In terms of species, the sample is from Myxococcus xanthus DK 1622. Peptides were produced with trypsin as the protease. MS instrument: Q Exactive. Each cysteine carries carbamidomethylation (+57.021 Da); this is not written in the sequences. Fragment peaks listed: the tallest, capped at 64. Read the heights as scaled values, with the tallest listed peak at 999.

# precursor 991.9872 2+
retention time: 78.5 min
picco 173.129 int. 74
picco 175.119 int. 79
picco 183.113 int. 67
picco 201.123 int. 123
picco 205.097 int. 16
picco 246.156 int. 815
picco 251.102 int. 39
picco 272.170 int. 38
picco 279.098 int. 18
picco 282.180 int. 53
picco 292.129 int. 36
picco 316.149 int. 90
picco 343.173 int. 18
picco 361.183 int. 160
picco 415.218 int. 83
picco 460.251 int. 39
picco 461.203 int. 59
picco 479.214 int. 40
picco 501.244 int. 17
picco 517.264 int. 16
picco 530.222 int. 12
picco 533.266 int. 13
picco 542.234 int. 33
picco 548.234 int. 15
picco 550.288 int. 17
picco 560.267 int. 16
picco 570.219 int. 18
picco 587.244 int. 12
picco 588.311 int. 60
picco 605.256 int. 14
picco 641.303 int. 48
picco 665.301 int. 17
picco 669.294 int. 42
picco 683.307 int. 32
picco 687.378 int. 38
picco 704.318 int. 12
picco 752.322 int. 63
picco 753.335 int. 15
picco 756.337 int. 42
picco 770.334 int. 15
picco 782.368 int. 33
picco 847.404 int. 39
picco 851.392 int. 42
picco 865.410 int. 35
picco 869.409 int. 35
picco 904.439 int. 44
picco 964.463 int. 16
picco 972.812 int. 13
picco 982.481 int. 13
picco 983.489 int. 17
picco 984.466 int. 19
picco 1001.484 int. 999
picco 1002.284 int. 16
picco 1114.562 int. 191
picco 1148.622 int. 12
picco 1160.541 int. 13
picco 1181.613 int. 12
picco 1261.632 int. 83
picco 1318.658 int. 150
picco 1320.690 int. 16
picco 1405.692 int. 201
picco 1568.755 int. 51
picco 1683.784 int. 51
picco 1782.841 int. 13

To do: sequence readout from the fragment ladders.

For the precursor at m/z 991.9872 in charge state 2+, the neutral mass is 1981.960 Da.

y ions: C-terminus first, starting mass water plus a proton (19.018):
y1 175.119: +156.101 = R
y2 246.156: +71.037 = A
y3 361.183: +115.027 = maybe D
y4 460.251: +99.068 = V
y5 588.311: +128.060 = Q
y6 687.378: +99.067 = V
y7 847.404: +160.026 = C(+57.02)
y8 904.439: +57.035 = G
y9 1001.484: +97.045 = P
y10 1114.562: +113.078 = L/I
y11 1261.632: +147.070 = F
y12 1318.658: +57.026 = G
y13 1405.692: +87.034 = S
y14 1568.755: +163.063 = Y
y15 1683.784: +115.029 = D
y16 1782.841: +99.057 = V
Spacing between the final y ion and MH+: 200.13 = perhaps L/I + S, or T + V (order unknown)

b ladder from the N-terminus, baseline proton = 1.007:
b2 201.123: +200.116 = perhaps L/I + S, or T + V (order unknown)
b4 415.218: +214.095 = perhaps D + V (order unknown)
b? 869.409: +454.191 = a gap that this step does not resolve
b? 982.481: +113.072 = L/I

Partial sequence: <gap 200.116>VDYSGFLPGCVQV<gap 115.027>AR. L = Leu or Ile.

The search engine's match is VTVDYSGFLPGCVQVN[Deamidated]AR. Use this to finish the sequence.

Gap 200.116 -> VT (200.116)
Gap 115.027 -> N[Deamidated] (115.027)
The peptide's calculated mass is 1981.957 Da.

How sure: 99%
Ions assigned: 175.119 y1, 246.156 y2, 361.183 y3, 460.251 y4, 588.311 y5, 687.378 y6, 847.404 y7, 904.439 y8, 1001.484 y9, 501.244 y9++, 1114.562 y10, 1261.632 y11, 1318.658 y12, 1405.692 y13, 1568.755 y14, 1683.784 y15, 1782.841 y16, 201.123 b2, 415.218 b4, 869.409 b8, 982.481 b9, 343.173 y3-H2O, 984.466 y9-NH3, 183.113 b2-H2O, 282.180 b3-H2O, 560.267 b5-H2O, 704.318 b7-H2O, 851.392 b8-H2O, 173.129 a2, 205.097 int GF, 251.102 int YS, 279.098 int DY, 292.129 int SGF, 316.149 int TVD, 479.214 int TVDY, 641.303 int PGCVQV